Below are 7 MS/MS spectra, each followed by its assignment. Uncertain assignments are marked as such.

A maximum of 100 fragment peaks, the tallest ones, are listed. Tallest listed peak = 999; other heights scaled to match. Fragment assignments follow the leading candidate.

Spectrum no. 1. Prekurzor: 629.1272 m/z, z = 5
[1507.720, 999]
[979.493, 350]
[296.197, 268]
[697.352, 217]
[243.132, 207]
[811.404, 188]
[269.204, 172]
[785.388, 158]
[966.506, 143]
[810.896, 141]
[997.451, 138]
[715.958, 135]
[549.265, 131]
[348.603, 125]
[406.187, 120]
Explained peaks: 979.493 is y8, 1507.720 is y13, 810.896 is y14++ +I, 296.197 is b3-H2O, 243.132 is internal-EL, 811.404 is y14++ M+1
Putative peptide: LTVPGNHFVVASGELIN(deam)GQEVFSADHFKK, 0.45; alternatively LTVPGN(deam)HFVVASGELINGQEVFSADHFKK, 0.05; alternatively LTVPGNHFVVASGELINGQ(deam)EVFSADHFKK, 0.05

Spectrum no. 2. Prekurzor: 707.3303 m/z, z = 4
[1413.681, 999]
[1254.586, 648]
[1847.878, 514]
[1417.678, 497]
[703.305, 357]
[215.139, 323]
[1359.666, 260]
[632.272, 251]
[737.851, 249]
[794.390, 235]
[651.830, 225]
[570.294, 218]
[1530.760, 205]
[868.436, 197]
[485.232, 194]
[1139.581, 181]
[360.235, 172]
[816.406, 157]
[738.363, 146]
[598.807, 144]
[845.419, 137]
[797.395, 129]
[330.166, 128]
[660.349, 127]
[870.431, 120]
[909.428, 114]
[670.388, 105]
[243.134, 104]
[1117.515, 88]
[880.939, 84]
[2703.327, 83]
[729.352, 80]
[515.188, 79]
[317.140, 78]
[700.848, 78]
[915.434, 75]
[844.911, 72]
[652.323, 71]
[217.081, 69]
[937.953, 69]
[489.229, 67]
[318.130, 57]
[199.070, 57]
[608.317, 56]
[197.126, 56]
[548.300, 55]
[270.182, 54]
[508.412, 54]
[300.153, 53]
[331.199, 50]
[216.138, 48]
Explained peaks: 360.235 is y3 +GKR, 660.349 is y6 +NAD, 797.395 is y7 +H, 868.436 is y8 +A, 1139.581 is y11 +GTI, 570.294 is y11++, 651.830 is y12++ +Y, 1417.678 is y13 +D, 1530.760 is y14 +I, 816.406 is y15++ +T, 880.939 is y16++ +E, 1847.878 is y17 +S, 300.153 is b2 +(cam)-IE, 485.232 is b5 +GAG, 632.272 is b6 +M(ox), 703.305 is b7 +A, 915.434 is y17-H2O++, 197.126 is internal-TI-H2O, 199.070 is internal-ES-H2O, 215.139 is internal-TI, 217.081 is internal-ES, 318.130 is internal-SET, 330.166 is internal-TID
Putative peptide: (cam)-IEGAGM(ox)AFESETIDYGTIAHNADGKR, 0.60; alternatively IE(cam)GAGM(ox)AFESETIDYGTIAHNADGKR, 0.05

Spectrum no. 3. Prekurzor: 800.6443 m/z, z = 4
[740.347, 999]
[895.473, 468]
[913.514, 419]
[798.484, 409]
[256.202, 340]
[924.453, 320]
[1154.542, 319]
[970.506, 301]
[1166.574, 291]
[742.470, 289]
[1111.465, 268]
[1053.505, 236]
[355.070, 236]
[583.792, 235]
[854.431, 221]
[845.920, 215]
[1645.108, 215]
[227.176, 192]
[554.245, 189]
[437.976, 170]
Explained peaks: 554.245 is y4, 740.347 is y6 +SV, 924.453 is y8 +AI, 1053.505 is y9 +E, 1154.542 is y10 +T
Putative peptide: FTLNN(deam)DKKEETAPSLVQETEAISVEDYK, 0.25; alternatively FTLN(deam)NDKKEETAPSLVQETEAISVEDYK, 0.25; alternatively FTLNNDKKEETAPSLVQ(deam)ETEAISVEDYK, 0.05

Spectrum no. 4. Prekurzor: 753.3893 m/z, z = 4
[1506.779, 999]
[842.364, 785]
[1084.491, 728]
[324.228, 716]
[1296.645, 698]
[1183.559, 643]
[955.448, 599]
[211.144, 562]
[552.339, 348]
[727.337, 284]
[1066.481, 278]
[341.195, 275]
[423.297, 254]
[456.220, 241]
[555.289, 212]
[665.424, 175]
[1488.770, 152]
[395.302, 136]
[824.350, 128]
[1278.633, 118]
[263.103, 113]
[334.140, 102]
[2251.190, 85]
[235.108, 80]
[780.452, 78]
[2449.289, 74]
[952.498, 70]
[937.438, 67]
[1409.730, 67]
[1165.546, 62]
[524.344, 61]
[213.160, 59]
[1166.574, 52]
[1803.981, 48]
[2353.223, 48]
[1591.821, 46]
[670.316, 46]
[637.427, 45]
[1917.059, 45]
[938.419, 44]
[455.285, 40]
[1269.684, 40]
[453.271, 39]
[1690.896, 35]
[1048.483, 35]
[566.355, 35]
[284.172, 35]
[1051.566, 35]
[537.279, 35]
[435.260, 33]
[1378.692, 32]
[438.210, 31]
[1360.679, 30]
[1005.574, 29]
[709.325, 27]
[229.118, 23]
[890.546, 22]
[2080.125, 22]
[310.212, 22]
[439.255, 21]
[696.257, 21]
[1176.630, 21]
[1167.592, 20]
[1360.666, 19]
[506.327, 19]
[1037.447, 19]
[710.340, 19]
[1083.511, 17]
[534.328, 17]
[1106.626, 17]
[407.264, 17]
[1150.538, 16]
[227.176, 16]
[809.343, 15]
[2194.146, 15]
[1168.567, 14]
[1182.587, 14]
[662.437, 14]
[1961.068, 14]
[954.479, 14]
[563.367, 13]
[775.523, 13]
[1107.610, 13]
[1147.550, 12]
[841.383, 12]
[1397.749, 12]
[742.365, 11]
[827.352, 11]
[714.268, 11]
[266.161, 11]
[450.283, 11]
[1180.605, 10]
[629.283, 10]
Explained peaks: 450.283 is y3 +FKR, 563.367 is y4 +I, 662.437 is y5 +V, 775.523 is y6 +I, 890.546 is y7 +D, 1005.574 is y8 +N(deam), 1106.626 is y9 +T, 1269.684 is y10 +Y, 1397.749 is y11 +Q, 1591.821 is y13 +GH, 1690.896 is y14 +V, 1803.981 is y15 +L, 1917.059 is y16 +L, 2080.125 is y17 +Y, 2251.190 is y19 +GN, 1176.630 is y20++ +T, 2449.289 is y21 +P, 263.103 is b2 +DF, 334.140 is b3 +A, 235.108 is a2
Putative peptide: DFAIDPTGNYLLVGHQYTN(deam)DIVIFKR, 0.90

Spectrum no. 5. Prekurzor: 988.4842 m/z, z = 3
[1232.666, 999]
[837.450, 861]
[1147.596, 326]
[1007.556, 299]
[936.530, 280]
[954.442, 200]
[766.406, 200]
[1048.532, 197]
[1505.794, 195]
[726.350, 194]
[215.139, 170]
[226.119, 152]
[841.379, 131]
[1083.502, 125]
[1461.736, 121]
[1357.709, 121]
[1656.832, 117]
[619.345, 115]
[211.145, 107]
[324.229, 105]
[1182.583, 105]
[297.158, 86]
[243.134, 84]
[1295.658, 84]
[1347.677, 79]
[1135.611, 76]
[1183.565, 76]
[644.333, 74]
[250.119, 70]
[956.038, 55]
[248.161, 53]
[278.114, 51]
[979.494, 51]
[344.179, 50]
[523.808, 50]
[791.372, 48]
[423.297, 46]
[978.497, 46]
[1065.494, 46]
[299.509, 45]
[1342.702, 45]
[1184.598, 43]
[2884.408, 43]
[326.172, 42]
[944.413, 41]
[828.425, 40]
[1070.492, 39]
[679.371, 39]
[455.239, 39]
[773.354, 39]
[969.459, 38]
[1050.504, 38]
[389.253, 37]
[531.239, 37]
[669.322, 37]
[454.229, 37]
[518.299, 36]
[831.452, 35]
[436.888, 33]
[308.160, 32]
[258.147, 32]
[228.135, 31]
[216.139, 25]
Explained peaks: 389.253 is y3 +ITR, 518.299 is y4 +E, 619.345 is y5 +T, 766.406 is y6 +F, 837.450 is y7 +A, 936.530 is y8 +V, 1007.556 is y9 +A, 1135.611 is y10 +Q, 1232.666 is y11 +P, 1347.677 is y12 +D, 1461.736 is y13 +N, 215.139 is b2 +TI, 791.372 is b7-H2O, 226.119 is internal-PQ, 228.135 is internal-LN, 243.134 is internal-LE, 250.119 is internal-YN-CO, 278.114 is internal-YN, 297.158 is internal-PQA
Putative peptide: TISEYNTYLESSLNDPQAVAFTEITR with an M+1 precursor, 0.85

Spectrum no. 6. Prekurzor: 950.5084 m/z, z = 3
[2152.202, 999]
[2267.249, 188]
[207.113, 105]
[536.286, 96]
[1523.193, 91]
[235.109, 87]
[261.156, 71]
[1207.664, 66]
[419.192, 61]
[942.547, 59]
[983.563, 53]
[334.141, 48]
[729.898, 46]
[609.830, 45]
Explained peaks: 261.156 is y3 +GGK, 536.286 is y5 +FQ, 2152.202 is y19, 235.109 is b2 +AY, 983.563 is y17-H2O++, 419.192 is b4-H2O, 207.113 is a2
Putative peptide: AYTTFNPATLVQNWNRPILIFQGGK, 0.60

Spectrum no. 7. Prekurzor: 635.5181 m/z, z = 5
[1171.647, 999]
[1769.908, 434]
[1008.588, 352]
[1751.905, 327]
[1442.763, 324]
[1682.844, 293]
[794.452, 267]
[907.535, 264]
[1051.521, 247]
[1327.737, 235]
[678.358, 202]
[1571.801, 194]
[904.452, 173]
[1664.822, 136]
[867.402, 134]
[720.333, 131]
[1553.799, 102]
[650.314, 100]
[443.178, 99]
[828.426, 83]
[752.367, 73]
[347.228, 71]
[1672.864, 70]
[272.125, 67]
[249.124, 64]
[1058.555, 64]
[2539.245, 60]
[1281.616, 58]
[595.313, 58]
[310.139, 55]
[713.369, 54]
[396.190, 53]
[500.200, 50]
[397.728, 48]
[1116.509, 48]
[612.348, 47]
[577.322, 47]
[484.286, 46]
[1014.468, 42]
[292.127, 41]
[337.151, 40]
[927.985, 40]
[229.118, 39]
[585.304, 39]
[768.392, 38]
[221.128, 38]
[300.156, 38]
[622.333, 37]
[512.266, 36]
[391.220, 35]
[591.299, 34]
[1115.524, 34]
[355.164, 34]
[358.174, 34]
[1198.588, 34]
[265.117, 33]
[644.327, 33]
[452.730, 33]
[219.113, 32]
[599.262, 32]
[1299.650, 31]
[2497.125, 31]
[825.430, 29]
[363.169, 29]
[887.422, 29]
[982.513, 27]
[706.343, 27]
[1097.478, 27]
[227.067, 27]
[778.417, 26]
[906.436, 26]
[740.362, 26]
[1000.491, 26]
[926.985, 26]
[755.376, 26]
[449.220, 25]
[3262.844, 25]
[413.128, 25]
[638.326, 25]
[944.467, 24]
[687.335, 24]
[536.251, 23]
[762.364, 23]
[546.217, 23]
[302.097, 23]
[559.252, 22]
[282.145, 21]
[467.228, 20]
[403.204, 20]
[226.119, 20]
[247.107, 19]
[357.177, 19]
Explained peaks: no assignments
Putative peptide: none found

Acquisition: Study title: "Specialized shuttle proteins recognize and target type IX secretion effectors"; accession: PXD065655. Organism(s): Flavobacterium johnsoniae. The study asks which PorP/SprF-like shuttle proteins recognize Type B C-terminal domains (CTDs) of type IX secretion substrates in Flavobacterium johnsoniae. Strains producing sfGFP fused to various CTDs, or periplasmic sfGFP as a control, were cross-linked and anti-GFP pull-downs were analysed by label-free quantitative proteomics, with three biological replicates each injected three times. Protease used: trypsin. Analysis was carried out on Q Exactive Plus. Fragments with a clear isotope pattern were recalculated as singly charged ions.